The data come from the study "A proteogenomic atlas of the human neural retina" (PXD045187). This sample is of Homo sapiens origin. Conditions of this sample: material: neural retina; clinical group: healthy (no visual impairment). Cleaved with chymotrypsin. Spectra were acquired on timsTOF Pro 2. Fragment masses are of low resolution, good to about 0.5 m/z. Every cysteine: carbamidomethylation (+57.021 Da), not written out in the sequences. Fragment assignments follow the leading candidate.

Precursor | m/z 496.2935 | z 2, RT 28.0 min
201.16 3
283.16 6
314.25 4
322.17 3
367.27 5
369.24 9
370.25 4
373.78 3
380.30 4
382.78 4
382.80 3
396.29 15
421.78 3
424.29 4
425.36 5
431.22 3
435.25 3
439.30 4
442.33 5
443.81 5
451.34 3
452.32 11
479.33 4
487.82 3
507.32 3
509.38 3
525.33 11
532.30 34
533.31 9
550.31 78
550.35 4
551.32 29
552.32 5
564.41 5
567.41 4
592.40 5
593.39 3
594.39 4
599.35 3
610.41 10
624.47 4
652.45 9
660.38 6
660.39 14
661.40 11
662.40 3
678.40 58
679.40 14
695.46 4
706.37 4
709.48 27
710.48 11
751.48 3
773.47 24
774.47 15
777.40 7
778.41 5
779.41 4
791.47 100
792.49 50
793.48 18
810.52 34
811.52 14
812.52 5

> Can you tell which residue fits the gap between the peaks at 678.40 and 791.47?
A difference of 113.07 is observed; it matches leucine or isoleucine (L/I), residue mass 113.08.

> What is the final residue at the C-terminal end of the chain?
Tyrosine (Y)

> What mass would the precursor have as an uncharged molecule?
Computed: 990.572 Da. Method: (m/z − 1.00728) × 2.

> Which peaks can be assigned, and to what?
| m/z | ion |
|---|---|
| 283.16 | y2 +TY |
| 550.31 | y5 +PLG |
| 678.40 | y6 +K |
| 791.47 | y7 +L |
| 396.29 | y7++ |
| 201.16 | b2 +SL |
| 314.25 | b3 +L |
| 442.33 | b4 +K |
| 652.45 | b6 +PL |
| 709.48 | b7 +G |
| 810.52 | b8 +T |
| 322.17 | y3-H2O |
| 435.25 | y4-H2O |
| 660.39 | y6-H2O |
| 773.47 | y7-H2O |
| 424.29 | b4-H2O |
| 425.36 | b4-NH3 |
| 624.47 | a6 |
| 679.40 | y6 13C |
| 710.48 | b7 13C |
| 792.49 | y7 13C |
| 811.52 | b8 13C |

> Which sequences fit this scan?
1. SLLKPLGTY | high, 99%

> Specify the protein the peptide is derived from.
Synaptic vesicle membrane protein VAT-1 homolog-like (VAT1L, Q9HCJ6), residues 264 to 272.